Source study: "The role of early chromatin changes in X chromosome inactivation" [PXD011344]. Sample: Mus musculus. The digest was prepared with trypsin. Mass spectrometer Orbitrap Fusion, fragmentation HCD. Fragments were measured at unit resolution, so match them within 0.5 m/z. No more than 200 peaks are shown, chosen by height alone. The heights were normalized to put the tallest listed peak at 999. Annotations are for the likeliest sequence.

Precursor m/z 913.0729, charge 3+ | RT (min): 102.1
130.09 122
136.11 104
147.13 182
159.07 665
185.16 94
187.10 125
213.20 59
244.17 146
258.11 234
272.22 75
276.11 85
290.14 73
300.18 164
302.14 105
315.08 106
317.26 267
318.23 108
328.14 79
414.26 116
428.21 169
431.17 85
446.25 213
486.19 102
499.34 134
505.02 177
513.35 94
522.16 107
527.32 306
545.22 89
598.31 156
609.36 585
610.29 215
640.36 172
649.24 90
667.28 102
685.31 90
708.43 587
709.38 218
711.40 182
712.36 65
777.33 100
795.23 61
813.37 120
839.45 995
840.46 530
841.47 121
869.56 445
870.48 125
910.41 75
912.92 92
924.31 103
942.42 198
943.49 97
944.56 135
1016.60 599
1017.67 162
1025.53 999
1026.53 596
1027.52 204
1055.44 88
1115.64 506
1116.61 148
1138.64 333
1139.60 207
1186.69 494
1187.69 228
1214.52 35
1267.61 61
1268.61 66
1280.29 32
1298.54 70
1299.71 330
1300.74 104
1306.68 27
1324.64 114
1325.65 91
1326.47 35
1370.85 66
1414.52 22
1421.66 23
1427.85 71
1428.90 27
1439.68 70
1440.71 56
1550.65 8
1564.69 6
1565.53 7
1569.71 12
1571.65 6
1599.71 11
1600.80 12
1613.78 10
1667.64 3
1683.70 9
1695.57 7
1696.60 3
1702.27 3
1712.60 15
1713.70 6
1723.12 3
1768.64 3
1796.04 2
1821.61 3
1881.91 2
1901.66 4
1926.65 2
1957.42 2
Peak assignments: 147.13 y1, 317.26 y3, 446.25 y4, 609.36 y5, 708.43 y6, 839.45 y7, 1025.53 y8, 513.35 y8++, 1138.64 y9, 1267.61 y10, 1324.64 y11, 1439.68 y12, 276.11 b3, 522.16 b5, 685.31 b6, 813.37 b7, 942.42 b8, 1055.44 b9, 1298.54 b11, 1599.71 b14, 130.09 y1-NH3, 300.18 y3-NH3, 428.21 y4-H2O, 1306.68 y11-H2O, 1421.66 y12-H2O, 711.40 y12-H2O++, 258.11 b3-H2O, 667.28 b6-H2O, 795.23 b7-H2O, 924.31 b8-H2O, 136.11 immonium Y, 159.07 immonium W, 610.29 y5 isotope, 709.38 y6 isotope, 840.46 y7 isotope, 943.49 b8 isotope, 1026.53 y8 isotope, 1139.60 y9 isotope, 1440.71 y12 isotope, 1600.80 b14 isotope
Suggested sequence: SSTMDYQELNEDGELWMVYEGLK (99%)
Modifications: none
Precursor mass error: +1.2 ppm
Bond coverage: 17 of 22
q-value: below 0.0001
Protein: Unconventional myosin-Va (Myo5a, D3Z4J3)
Measured neutral mass: 2736.197 Da
Residues whose order the peaks leave open: S1-T3, M4-D5, N10-E11, G21-L22